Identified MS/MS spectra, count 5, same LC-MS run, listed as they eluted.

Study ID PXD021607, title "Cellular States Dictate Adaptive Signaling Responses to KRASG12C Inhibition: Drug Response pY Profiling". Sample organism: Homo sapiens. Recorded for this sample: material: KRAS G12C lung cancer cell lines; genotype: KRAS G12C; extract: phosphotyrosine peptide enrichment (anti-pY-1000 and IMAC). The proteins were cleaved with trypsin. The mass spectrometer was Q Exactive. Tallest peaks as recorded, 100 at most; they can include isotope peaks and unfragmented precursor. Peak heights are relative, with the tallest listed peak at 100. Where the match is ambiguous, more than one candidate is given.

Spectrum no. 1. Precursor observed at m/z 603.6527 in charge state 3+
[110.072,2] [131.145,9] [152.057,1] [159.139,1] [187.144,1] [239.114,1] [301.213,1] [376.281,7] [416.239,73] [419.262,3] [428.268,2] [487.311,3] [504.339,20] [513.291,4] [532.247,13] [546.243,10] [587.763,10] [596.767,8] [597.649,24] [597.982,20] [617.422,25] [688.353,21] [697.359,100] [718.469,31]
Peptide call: [TMT6plex]-ADPPY[Phospho]THTIQK[TMT6plex] (confidence 98%)
Modified residues: a TMT 6/10/11-plex tag on the N-terminus, phosphorylation on Y5 and a TMT 6/10/11-plex tag on K11 | Theoretical neutral mass: 1807.9275 Da | Mass error: +4.8 ppm | Intensity explained: 96% | Bonds covered: 8 of 10
Annotated peaks: immonium H (110.072); reporter (131.145); internal-TH (239.114); b1 (301.213); y1 (376.281); b2 (416.239); y5-H2O^2+ (419.262); y5^2+ (428.268); y2-NH3 (487.311); y2 (504.339); b3 (513.291); b7^2+ (546.243); b8-H2O^2+ (587.763); b8^2+ (596.767); p-H2O^3+ (597.649); p-H2O^3+ M+1 (597.982); y3 (617.422); y9-H2O^2+ (688.353); y9^2+ (697.359); y4 (718.469)

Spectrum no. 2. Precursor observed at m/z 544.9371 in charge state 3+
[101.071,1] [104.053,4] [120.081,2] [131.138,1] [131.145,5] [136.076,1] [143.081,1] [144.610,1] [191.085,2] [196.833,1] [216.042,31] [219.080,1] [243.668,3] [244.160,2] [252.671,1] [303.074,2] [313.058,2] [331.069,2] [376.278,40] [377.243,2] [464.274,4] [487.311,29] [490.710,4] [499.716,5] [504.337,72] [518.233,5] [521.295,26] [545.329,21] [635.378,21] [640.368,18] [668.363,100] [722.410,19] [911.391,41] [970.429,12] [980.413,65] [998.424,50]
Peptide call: [TMT6plex]-FSGFY[Phospho]SMQK[TMT6plex] (confidence 99%)
Modified residues: a TMT 6/10/11-plex tag on the N-terminus, phosphorylation on Y5 and a TMT 6/10/11-plex tag on K9 | Theoretical neutral mass: 1631.7825 Da | Mass error: +4.3 ppm | Intensity explained: 93% | Bonds covered: 8 of 8
Annotated peaks: immonium Q (101.071); immonium M (104.053); immonium F (120.081); reporter (131.138); reporter (131.145); immonium Y (136.076); internal-SM-CO (191.085); immonium Y(ph) (216.042); internal-SM (219.080); y2-NH3^2+ (244.160); y2^2+ (252.671); internal-Y[Phospho]S-CO (303.074); internal-Y[Phospho]S-H2O (313.058); internal-Y[Phospho]S (331.069); y1 (376.278); b1 (377.243); b2 (464.274); y2-NH3 (487.311); y2 (504.337); b3 (521.295); y3 (635.378); a4 (640.368); b4 (668.363); y4 (722.410); b5 (911.391); a6 (970.429); b6-H2O (980.413); b6 (998.424)

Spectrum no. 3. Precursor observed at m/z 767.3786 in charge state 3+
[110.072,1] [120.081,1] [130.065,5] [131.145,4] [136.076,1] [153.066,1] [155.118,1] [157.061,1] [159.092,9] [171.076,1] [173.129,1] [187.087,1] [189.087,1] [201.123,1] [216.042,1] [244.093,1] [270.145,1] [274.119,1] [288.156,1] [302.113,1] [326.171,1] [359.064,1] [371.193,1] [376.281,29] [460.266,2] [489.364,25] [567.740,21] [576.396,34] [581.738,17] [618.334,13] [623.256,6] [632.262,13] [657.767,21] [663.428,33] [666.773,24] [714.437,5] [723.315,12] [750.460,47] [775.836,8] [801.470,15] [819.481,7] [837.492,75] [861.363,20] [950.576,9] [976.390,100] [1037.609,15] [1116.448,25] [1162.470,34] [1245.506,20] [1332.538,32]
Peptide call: [TMT6plex]-TESAY[Phospho]DWTSLSSSSIK[TMT6plex] (confidence 99%)
Modified residues: a TMT 6/10/11-plex tag on the N-terminus, phosphorylation on Y5 and a TMT 6/10/11-plex tag on K16 | Theoretical neutral mass: 2299.1027 Da | Mass error: +4.9 ppm | Intensity explained: 75% | Bonds covered: 13 of 15
Annotated peaks: reporter (131.145); immonium Y (136.076); immonium W (159.092); internal-TS-H2O (171.076); internal-SL-CO (173.129); internal-TS (189.087); internal-SL (201.123); immonium Y(ph) (216.042); internal-SLS-H2O (270.145); internal-DW-CO (274.119); internal-SLS (288.156); internal-DW (302.113); internal-Y[Phospho]D (359.064); y1 (376.281); b2 (460.266); y2 (489.364); y3 (576.396); b4 (618.334); y4 (663.428); y5 (750.460); y6-H2O (819.481); y6 (837.492); b5 (861.363); y7 (950.576); b6 (976.390); y8 (1037.609); b7 (1162.470); b8-H2O (1245.506); b9-H2O (1332.538)

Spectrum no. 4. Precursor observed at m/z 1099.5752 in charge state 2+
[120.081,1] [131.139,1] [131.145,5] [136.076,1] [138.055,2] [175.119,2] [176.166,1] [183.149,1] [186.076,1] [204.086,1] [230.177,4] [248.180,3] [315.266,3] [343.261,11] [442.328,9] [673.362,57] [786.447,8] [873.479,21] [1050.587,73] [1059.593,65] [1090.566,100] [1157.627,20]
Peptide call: [TMT6plex]-LVY[Phospho]ENINGLSIPSASGVR (confidence 90%)
Modified residues: a TMT 6/10/11-plex tag on the N-terminus and phosphorylation on Y3 | Theoretical neutral mass: 2197.1347 Da | Mass error: +0.5 ppm | Intensity explained: 74% | Bonds covered: 5 of 17
Annotated peaks: reporter (131.139); reporter (131.145); immonium Y (136.076); y1 (175.119); y7 (673.362); y8 (786.447); y9 (873.479); p-H3PO4^2+ (1050.587); p-H2O^2+ (1090.566); y12 (1157.627)

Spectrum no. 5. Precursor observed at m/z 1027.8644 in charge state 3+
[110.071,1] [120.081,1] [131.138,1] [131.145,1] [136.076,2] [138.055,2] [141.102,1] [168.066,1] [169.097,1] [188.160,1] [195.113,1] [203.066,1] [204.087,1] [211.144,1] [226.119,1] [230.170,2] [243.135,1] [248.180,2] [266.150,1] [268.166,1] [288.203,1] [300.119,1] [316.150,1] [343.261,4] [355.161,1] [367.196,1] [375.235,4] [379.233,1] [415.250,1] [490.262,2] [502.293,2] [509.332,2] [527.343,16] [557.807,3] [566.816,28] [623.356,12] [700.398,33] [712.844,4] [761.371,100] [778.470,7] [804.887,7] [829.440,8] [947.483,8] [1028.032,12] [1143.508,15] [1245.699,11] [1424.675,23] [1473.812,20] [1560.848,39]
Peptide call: [TMT6plex]-LPSPPGPQELLDSPPALY[Phospho]AEPLDSLR (confidence 90%)
Modified residues: a TMT 6/10/11-plex tag on the N-terminus and phosphorylation on Y18 | Theoretical neutral mass: 3080.5674 Da | Mass error: +1.3 ppm | Intensity explained: 79% | Bonds covered: 12 of 25
Annotated peaks: reporter (131.138); reporter (131.145); immonium Y (136.076); internal-PA-CO (141.102); internal-PA (169.097); internal-PP (195.113); internal-DS (203.066); internal-PL (211.144); internal-PQ (226.119); whole tag (230.170); internal-EL (243.135); internal-PPA (266.150); y2 (288.203); internal-DSP (300.119); internal-LDS (316.150); internal-PQE (355.161); y3 (375.235); internal-PPAL (379.233); y4 (490.262); b3-H2O (509.332); b3 (527.343); y6 (700.398); y12^2+ (712.844); y13^2+ (761.371); b6 (778.470); y14^2+ (804.887); y7 (829.440); y9 (1143.508); b10 (1245.699); y12 (1424.675); b12 (1473.812); b13 (1560.848)